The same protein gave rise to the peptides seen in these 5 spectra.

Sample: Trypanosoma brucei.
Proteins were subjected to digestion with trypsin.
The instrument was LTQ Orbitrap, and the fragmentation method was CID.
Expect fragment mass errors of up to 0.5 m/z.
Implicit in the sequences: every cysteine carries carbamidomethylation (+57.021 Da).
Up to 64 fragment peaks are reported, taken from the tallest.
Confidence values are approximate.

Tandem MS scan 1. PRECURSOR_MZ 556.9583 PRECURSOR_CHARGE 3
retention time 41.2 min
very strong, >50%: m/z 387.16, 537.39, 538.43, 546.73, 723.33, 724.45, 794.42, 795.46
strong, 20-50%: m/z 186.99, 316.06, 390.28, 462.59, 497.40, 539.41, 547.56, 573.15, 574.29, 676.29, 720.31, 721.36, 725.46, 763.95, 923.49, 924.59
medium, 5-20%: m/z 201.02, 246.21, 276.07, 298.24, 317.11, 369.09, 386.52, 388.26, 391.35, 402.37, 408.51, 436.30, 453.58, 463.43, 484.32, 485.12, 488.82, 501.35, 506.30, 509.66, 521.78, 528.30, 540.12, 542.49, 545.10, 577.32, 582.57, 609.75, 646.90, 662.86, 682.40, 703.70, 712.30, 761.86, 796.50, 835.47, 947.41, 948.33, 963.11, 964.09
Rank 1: AAYAEAVSANYGVGVVK
Probability: 99%
Peak annotations: 546.73 (y11(2+)), 676.29 (b7), 721.36 (y7), 497.40 (y10(2+)), 763.95 (y15(2+)), 835.47 (y8), 712.30 (b15(2+)), 453.58 (y9(2+)), 948.33 (b10), 761.86 (b16(2+)), 402.37 (y4), 577.32 (b6), 662.86 (b14(2+)), 646.90 (y13(2+)), 246.21 (y2), 682.40 (y14(2+)), 582.57 (y12(2+)), 484.32 (y5-17), 501.35 (y5), 506.30 (b5)

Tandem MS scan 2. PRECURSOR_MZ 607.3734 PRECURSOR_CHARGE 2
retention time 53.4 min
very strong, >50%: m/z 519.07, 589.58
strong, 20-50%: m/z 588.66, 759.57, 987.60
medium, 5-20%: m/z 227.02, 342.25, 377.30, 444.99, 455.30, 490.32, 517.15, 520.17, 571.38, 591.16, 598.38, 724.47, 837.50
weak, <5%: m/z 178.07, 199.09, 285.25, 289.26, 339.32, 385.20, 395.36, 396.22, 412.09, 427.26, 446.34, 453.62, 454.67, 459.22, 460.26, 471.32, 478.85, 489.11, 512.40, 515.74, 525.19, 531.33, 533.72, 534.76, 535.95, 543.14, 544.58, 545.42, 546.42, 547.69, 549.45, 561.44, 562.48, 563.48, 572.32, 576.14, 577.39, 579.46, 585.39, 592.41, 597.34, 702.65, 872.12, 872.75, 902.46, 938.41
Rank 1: LIDIGVILTEK
Probability: 99%
Peak annotations: 987.60 (y9), 759.57 (y7), 837.50 (b8), 377.30 (y3), 724.47 (b7), 490.32 (y4), 455.30 (b4), 342.25 (b3), 427.26 (a4), 512.40 (b5), 199.09 (a2), 585.39 (y5-18)

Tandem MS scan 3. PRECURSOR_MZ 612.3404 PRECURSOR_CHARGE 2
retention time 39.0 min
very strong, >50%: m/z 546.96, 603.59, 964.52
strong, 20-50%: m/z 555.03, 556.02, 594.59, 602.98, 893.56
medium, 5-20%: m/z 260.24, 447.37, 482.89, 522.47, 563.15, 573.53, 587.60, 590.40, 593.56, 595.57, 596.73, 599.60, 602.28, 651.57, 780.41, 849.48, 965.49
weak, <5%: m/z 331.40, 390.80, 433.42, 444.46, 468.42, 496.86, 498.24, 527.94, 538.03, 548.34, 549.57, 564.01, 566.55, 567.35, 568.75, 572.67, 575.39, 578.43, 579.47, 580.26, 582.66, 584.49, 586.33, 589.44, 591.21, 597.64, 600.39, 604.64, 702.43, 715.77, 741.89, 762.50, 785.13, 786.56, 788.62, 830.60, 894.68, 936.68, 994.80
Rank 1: DRLHEELAKL
Probability: 98%
Peak annotations: 964.52 (b8), 546.96 (b9(2+)), 603.59 (precursor-18(2+)), 555.03 (y9(2+)), 893.56 (b7), 482.89 (b8(2+)), 780.41 (b6), 447.37 (b7(2+)), 651.57 (b5), 522.47 (b4), 573.53 (y5), 965.49 (b8+i), 260.24 (y2), 444.46 (y4), 894.68 (b7+i), 331.40 (y3), 762.50 (b6-18), 702.43 (y6)

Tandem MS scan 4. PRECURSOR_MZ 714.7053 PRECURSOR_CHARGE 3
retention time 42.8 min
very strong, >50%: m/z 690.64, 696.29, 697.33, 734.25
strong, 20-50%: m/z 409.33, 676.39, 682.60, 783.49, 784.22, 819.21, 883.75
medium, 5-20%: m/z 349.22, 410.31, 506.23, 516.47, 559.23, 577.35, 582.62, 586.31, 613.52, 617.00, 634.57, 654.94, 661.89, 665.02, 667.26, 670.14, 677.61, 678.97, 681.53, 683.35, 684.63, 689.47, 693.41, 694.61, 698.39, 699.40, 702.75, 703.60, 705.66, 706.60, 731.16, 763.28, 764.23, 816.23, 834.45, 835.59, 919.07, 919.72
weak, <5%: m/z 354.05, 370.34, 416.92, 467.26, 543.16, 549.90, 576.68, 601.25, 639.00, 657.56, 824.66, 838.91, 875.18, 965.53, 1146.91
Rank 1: AAYAEAVSANYGVGVVKLM(ox)GR
Probability: 99%
Peak annotations: 734.25 (y14(2+)), 690.64 (y13(2+)), 819.21 (y16(2+)), 783.49 (y15(2+)), 676.39 (b7), 883.75 (y17(2+)), 654.94 (y12(2+)), 763.28 (b8), 577.35 (b6), 919.07 (y18(2+)), 559.23 (b6-18), 516.47 (y10(2+)), 634.57 (b13(2+)), 764.23 (b8+i), 506.23 (b5), 834.45 (b9)

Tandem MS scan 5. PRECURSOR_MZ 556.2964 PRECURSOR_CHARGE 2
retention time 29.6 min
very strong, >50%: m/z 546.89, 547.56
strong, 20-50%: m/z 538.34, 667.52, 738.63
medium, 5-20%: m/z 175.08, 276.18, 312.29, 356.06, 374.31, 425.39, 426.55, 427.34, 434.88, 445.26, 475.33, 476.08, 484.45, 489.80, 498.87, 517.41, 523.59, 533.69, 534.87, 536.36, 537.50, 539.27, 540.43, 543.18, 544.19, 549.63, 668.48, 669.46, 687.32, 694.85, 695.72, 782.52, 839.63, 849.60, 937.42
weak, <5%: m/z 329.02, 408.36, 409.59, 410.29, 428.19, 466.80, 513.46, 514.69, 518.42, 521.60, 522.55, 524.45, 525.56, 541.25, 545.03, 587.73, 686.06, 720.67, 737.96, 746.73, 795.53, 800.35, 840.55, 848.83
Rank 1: GSQTAIELHR
Probability: 99%
Peak annotations: 547.56 (precursor-18(2+)), 667.52 (y5), 738.63 (y6), 839.63 (y7), 937.42 (b9), 425.39 (y3), 312.29 (y2), 475.33 (y8-18(2+)), 427.34 (b5-18), 536.36 (y4-18), 445.26 (b5), 175.08 (y1), 484.45 (y8(2+)), 669.46 (b7-18), 374.31 (b4), 668.48 (y5+i), 687.32 (b7), 426.55 (y3+i), 782.52 (b8-18), 840.55 (y7+i), 408.36 (y3-17)

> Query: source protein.
ATP-dependent 6-phosphofructokinase (pfk, O15648).

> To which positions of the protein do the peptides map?
GSQTAIELHR (146-155), AAYAEAVSANYGVGVVK (254-270), AAYAEAVSANYGVGVVKLMGR (254-274), LIDIGVILTEK (346-356), DRLHEELAKL (478-487).

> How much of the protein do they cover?
52 out of 487 residues (11%).